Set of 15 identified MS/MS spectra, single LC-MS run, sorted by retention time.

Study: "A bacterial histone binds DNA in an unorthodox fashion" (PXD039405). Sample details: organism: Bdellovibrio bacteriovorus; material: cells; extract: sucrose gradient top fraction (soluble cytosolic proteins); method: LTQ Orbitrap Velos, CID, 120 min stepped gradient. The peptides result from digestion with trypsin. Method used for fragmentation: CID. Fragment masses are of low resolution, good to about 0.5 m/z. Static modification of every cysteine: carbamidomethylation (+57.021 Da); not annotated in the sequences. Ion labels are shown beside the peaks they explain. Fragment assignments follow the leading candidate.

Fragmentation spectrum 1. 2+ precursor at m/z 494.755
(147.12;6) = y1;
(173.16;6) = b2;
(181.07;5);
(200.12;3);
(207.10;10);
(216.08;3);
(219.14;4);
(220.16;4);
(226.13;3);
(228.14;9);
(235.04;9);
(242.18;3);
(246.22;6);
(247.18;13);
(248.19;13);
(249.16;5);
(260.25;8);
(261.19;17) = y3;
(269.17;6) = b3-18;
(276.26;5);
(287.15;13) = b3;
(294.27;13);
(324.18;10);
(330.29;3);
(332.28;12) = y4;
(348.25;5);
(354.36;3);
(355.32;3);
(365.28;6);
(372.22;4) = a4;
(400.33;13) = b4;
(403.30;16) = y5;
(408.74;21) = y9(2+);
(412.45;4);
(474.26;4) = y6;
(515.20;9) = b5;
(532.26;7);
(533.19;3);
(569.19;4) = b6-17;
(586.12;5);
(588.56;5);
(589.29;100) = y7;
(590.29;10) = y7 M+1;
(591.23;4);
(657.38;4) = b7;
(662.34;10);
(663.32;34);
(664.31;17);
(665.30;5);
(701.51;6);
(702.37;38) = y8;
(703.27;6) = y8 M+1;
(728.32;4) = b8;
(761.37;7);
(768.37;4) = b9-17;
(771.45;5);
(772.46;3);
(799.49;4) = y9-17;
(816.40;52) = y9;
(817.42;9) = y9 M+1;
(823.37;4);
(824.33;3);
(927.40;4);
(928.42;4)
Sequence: ATNLDAAAGGK [high, 99%]
Theoretical neutral mass: 987.4985 Da

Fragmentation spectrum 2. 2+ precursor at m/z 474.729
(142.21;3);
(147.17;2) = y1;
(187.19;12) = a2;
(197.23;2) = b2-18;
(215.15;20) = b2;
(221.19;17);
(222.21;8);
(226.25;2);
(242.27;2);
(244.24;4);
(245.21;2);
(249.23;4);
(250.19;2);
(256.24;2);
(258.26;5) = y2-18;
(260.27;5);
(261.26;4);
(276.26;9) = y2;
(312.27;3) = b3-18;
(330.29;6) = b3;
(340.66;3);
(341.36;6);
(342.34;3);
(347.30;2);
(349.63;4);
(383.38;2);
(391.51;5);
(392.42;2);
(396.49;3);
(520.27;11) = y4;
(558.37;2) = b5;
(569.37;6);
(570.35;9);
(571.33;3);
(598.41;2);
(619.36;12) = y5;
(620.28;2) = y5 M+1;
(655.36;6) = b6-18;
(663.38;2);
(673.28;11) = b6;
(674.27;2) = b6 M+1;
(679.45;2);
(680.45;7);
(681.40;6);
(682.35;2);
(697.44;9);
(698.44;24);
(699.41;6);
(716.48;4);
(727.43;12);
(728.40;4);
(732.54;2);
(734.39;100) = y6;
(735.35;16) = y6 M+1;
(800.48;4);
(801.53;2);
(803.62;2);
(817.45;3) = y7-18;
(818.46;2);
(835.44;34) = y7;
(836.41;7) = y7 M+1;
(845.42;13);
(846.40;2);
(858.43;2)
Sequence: ITDVEDEK [high, 99%]
Theoretical neutral mass: 947.4448 Da

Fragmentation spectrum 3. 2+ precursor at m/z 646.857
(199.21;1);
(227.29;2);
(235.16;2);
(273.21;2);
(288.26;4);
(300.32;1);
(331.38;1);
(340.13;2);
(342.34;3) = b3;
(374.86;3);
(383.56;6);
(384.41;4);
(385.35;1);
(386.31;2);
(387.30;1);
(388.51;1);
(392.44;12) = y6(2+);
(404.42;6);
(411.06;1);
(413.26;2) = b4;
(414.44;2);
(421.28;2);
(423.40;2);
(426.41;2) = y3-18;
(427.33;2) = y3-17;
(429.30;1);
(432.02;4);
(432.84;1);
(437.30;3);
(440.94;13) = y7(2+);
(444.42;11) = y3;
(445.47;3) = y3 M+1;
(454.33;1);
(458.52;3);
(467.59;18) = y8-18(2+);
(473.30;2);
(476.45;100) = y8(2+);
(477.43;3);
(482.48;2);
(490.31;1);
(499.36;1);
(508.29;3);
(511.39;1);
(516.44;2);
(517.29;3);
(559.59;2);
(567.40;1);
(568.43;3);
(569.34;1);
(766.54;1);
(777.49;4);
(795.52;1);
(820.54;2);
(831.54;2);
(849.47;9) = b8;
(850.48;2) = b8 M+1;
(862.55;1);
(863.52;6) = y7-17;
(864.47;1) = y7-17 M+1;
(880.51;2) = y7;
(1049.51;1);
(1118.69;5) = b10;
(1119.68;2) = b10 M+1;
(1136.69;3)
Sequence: ILDAPHSDLRR [high, 99%]
Theoretical neutral mass: 1291.6997 Da

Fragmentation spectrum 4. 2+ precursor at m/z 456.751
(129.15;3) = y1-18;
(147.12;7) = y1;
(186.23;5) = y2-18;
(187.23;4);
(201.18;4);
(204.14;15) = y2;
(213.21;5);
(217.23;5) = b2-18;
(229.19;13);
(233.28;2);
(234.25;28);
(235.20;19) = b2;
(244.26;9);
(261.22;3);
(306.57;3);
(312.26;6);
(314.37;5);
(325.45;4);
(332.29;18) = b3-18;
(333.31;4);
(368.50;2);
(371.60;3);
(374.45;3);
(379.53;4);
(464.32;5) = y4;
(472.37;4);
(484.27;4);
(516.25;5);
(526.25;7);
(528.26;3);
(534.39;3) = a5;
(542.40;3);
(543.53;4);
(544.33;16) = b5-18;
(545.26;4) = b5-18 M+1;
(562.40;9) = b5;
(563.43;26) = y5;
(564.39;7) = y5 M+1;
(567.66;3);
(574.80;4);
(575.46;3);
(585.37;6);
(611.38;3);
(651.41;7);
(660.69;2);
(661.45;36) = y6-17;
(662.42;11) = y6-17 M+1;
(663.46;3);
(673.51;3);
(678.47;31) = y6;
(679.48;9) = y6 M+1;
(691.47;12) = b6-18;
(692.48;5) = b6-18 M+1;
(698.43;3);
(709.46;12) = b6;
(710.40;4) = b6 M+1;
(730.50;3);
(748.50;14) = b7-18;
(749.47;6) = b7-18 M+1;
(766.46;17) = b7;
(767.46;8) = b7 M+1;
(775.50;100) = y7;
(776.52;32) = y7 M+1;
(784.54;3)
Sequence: HPDVIFGK [high, 99%]
Theoretical neutral mass: 911.4865 Da

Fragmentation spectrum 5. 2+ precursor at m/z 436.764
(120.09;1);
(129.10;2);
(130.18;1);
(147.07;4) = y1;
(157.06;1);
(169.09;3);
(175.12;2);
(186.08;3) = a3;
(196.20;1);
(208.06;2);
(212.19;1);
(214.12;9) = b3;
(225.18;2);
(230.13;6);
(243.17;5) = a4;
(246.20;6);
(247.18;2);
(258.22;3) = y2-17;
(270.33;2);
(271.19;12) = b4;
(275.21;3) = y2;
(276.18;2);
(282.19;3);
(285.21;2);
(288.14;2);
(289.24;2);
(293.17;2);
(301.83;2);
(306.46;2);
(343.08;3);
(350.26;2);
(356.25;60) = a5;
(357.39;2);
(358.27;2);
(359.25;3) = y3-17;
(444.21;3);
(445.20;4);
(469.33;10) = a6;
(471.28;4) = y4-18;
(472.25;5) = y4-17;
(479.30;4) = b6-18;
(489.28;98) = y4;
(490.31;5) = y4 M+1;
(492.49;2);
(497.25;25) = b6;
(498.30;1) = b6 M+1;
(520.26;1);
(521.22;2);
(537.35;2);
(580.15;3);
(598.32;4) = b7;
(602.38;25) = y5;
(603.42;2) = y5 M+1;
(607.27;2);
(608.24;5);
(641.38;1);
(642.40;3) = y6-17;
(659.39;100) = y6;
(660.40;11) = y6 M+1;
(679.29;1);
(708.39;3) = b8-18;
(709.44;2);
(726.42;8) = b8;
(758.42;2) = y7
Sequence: GGVGIITQK [high, 99%]
Theoretical neutral mass: 871.5127 Da

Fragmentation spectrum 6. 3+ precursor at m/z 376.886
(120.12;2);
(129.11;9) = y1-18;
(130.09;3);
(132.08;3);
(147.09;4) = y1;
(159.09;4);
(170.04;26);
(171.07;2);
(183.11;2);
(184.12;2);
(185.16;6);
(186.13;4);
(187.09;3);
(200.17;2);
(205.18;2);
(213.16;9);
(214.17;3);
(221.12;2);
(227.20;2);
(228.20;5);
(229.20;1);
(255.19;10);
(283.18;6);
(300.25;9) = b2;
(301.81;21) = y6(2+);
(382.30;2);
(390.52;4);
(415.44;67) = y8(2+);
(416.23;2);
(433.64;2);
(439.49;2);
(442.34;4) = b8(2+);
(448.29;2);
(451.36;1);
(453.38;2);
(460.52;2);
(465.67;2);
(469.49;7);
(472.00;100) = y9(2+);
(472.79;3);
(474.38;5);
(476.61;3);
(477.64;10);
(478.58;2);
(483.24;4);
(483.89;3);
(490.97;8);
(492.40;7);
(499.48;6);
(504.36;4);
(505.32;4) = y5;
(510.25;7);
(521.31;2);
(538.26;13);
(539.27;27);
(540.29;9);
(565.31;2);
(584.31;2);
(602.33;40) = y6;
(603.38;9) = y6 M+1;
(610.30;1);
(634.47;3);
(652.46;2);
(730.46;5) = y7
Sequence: WLVKPGDSVK [high, 99%]
Theoretical neutral mass: 1127.6339 Da

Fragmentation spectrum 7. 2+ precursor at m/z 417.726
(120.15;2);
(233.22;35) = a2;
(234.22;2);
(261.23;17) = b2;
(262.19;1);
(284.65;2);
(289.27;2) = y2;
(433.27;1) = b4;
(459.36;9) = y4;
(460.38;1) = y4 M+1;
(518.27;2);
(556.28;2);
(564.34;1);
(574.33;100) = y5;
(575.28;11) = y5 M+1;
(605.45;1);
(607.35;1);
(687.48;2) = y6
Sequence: FIDGINR [fairly high, 90%]
Theoretical neutral mass: 833.4396 Da

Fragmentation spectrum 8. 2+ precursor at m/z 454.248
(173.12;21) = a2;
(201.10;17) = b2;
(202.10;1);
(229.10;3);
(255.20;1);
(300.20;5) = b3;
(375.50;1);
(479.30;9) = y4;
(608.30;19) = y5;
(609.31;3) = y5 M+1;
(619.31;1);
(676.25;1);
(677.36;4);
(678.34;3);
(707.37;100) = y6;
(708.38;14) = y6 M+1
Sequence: SIVEANFK [fairly high, 90%]
Theoretical neutral mass: 906.4811 Da

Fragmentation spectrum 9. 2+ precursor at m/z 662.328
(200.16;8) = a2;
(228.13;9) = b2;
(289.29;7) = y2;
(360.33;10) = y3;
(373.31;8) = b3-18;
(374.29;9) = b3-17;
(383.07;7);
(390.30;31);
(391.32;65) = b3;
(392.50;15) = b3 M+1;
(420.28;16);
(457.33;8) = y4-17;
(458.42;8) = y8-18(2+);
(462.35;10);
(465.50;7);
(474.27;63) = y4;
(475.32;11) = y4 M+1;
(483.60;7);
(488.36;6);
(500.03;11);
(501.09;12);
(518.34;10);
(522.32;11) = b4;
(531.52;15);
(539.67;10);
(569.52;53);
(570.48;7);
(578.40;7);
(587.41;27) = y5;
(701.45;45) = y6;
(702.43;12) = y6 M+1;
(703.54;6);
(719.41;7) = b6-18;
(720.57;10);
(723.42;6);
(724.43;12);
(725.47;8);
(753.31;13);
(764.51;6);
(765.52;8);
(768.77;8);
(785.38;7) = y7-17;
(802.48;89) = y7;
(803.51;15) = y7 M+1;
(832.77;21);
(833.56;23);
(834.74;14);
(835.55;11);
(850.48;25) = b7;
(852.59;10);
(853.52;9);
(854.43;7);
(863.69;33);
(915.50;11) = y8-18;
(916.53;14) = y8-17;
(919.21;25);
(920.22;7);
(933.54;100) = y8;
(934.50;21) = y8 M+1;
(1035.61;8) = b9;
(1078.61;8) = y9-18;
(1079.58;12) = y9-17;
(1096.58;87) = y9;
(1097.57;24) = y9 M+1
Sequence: NLYMTNINANR [high, 99%]
Theoretical neutral mass: 1322.6401 Da

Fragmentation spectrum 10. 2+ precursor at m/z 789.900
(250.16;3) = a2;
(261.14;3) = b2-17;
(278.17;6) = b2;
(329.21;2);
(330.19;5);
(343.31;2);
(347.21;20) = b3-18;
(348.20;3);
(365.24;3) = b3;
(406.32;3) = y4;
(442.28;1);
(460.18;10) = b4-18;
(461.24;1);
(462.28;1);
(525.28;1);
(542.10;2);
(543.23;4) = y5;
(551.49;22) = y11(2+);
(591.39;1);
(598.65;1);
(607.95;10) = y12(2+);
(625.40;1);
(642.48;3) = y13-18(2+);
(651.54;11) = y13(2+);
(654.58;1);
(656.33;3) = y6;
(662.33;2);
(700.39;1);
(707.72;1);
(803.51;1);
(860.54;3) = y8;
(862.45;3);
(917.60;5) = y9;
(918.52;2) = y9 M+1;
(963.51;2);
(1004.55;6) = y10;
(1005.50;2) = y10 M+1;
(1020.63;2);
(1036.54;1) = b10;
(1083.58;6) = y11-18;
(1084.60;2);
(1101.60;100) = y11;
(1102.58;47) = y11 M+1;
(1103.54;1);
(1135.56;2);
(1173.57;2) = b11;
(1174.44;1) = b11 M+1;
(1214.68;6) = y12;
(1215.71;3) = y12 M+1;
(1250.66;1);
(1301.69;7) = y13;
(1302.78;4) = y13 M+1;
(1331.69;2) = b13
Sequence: NYSLPSGGFIHSATK [high, 99%]
Theoretical neutral mass: 1577.7838 Da

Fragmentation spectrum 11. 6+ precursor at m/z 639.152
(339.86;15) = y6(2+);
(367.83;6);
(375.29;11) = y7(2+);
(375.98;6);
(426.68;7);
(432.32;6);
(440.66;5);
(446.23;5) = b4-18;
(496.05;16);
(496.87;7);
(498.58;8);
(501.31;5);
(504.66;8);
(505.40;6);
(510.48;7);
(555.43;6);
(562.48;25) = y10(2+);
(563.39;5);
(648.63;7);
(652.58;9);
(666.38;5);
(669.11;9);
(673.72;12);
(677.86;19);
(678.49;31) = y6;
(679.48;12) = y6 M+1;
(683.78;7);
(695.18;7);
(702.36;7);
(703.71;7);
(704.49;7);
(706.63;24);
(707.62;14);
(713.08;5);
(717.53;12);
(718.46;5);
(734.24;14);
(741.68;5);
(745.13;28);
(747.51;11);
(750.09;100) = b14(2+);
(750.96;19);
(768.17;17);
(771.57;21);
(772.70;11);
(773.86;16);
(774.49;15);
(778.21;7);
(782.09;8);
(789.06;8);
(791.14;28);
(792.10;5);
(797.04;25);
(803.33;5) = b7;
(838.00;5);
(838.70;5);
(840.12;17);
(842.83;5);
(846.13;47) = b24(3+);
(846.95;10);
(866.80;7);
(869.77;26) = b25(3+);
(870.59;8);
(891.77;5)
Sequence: HNVIEIPAHGAPFDPSVHEALSSEATDQMAPGHIVR [fairly high, 90%]
Theoretical neutral mass: 3828.8642 Da

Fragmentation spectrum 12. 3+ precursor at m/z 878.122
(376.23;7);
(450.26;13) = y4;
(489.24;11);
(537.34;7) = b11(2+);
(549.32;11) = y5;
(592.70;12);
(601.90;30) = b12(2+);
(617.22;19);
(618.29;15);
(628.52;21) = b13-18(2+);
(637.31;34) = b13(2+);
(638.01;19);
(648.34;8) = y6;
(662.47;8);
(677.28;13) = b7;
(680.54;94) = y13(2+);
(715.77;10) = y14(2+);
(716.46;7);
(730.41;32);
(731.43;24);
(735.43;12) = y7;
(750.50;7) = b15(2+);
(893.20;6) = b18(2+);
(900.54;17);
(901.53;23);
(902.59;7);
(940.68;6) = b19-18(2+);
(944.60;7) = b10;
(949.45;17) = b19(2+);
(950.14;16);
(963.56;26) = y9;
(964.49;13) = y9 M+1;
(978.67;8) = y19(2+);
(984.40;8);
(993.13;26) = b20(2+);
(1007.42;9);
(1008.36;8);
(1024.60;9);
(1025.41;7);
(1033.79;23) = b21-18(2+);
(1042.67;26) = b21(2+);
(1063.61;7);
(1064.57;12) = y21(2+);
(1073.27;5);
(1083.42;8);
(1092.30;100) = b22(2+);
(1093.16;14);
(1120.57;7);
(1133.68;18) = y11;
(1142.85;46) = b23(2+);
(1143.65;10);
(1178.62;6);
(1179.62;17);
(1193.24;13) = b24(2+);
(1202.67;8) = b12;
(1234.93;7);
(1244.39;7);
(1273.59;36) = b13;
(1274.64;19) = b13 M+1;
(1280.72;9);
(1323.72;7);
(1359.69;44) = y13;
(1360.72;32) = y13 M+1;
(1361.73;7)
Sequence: HQAPAATPVAEEAPEGIDLSVVTTTK [high, 99%]
Theoretical neutral mass: 2631.3392 Da

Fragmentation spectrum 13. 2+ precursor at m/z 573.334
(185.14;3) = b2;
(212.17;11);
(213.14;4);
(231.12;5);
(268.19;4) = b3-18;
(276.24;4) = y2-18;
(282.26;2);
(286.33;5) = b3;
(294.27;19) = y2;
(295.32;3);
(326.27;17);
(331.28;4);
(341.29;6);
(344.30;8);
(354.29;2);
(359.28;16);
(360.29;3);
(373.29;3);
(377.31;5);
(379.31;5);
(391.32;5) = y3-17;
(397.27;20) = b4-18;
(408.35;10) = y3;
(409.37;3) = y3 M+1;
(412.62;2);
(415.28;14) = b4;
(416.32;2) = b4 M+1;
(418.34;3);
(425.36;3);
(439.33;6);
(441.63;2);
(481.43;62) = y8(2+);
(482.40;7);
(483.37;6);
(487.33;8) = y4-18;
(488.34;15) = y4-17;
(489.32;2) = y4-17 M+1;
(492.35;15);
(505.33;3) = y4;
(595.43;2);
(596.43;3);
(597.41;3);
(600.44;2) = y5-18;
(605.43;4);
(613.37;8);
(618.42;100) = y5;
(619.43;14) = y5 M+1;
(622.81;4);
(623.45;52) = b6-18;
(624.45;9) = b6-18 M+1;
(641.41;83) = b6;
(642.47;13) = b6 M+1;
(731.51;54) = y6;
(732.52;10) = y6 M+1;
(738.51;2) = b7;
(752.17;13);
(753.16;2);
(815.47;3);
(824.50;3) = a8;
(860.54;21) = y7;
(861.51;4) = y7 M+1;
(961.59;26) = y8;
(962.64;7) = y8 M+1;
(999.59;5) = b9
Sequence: ALTELIPNFK [high, 99%]
Theoretical neutral mass: 1144.6492 Da

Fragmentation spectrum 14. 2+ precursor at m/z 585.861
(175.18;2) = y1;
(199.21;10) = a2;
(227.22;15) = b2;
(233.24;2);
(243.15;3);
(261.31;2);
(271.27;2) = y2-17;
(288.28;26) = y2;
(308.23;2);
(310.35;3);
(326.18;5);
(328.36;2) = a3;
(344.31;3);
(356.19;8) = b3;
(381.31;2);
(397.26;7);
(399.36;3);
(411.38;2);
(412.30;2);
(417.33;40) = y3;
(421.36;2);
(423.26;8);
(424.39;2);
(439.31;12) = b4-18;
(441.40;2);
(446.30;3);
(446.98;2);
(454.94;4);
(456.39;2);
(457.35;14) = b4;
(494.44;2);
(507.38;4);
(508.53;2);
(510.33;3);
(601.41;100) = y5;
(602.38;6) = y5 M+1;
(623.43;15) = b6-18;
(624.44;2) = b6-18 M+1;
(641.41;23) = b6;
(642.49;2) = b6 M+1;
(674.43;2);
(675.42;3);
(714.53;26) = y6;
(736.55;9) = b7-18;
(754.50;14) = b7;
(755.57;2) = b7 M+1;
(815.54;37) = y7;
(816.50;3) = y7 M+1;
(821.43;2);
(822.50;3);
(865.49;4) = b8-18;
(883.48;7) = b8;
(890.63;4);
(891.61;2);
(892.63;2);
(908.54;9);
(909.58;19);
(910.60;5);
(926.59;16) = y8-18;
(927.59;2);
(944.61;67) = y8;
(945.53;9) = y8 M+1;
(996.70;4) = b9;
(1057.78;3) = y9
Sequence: LLETLAIELR [high, 99%]
Theoretical neutral mass: 1169.7020 Da

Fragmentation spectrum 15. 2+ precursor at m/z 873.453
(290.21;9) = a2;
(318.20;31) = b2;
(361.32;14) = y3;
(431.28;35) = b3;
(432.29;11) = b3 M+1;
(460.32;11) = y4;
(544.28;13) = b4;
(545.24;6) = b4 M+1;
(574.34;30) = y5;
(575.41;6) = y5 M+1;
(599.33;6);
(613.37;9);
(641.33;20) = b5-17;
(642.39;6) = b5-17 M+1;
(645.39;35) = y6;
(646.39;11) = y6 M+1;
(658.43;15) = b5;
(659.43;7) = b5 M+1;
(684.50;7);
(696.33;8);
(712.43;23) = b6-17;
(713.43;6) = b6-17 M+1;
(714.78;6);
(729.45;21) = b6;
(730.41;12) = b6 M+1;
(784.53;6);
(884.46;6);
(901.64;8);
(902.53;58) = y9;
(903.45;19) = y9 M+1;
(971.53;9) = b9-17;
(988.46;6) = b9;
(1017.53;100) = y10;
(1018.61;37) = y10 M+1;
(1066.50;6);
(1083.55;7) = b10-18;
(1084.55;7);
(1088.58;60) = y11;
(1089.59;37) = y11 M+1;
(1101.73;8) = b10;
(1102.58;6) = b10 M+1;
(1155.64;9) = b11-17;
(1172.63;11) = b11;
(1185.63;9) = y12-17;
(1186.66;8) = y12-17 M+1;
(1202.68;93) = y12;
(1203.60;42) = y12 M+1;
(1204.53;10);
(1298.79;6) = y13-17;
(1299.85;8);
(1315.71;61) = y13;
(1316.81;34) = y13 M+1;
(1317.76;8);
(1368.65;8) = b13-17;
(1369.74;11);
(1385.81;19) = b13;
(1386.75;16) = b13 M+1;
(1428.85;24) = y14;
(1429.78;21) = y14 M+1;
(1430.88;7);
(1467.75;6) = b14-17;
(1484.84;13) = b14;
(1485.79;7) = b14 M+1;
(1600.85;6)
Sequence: MWILNADGSLANVVDK [high, 99%]
Theoretical neutral mass: 1744.8818 Da